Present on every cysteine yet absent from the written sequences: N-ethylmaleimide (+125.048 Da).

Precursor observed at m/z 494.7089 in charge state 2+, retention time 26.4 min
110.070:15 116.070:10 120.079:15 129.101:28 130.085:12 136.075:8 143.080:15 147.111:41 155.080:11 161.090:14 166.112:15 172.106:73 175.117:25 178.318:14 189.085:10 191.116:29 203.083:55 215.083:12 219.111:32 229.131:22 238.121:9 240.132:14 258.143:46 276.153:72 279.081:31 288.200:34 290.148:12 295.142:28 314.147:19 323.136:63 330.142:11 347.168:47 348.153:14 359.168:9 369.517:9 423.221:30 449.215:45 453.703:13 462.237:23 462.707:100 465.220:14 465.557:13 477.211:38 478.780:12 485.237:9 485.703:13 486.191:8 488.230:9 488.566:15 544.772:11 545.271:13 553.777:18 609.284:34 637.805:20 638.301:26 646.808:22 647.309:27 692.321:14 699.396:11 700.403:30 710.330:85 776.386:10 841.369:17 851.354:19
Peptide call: M[+15.9949]MTGEFEK (prob. 0.95)
Modified residues: oxidation on M1 | Monoisotopic mass: 987.4042 Da | Mass error: -0.9 ppm | Intensity explained: 36% | Bond coverage: 6 of 7 | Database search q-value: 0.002 | Order not fixed by the main ion series: G4-E5
Peak assignments: F immonium = 120.08; y1-H2O+ = 129.10; y1-NH3+ = 130.09; y1+ = 147.11; b2-CH4SO+ = 215.08; y2-H2O+ = 258.14; y2+ = 276.15; b2+ = 279.08; y3+ = 423.22; precursor-CH4SO++ = 462.71; precursor-H2O++ = 485.70; precursor-NH3++ = 486.19; y5+ = 609.28; y6-H2O+ = 692.32; y6+ = 710.33; y7+ = 841.37

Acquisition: The study's record names Yarrowia lipolytica and Rhodotorula toruloides. Recorded for this sample: strain: IFO0880; material: cells; method: label-free data-dependent acquisition, Orbitrap Fusion Lumos. Protease used: trypsin. How were the ions fragmented? By HCD.